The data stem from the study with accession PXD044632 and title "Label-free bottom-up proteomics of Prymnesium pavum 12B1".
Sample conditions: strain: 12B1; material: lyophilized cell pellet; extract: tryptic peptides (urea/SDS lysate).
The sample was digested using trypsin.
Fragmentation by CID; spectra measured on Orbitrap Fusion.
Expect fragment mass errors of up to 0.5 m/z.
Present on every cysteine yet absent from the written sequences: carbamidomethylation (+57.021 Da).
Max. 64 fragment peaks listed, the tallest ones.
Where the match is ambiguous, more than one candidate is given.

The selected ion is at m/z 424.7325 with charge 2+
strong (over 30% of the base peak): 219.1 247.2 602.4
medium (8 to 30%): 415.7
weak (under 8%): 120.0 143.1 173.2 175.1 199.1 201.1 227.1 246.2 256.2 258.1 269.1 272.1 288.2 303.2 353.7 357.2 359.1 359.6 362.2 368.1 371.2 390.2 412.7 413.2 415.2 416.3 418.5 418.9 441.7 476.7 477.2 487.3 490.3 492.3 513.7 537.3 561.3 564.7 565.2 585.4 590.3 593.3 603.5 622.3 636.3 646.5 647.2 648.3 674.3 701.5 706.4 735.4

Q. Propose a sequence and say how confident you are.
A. {"FVDQALR": 0.99}

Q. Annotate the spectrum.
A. y5 (602.4), a2 (219.1), b2 (247.2), parent-H2O++ (415.7), y4 (487.3), b3 (362.2), y1 (175.1), y2 (288.2), y6 (701.5), b6 (674.3), b4 (490.3), b5 (561.3), y5 iso1 (603.5)

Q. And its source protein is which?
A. LOV domain-containing protein (AB1Y20_009768, A0AB34K2J2), residues 955 to 961.

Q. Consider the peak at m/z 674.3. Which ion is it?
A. The signal at m/z 674.3 is annotated b6: the first 6 residues (FVDQAL), charge 1+.

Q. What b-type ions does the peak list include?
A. b2, b3, b4, b5 and b6.

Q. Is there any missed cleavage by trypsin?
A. No missed sites.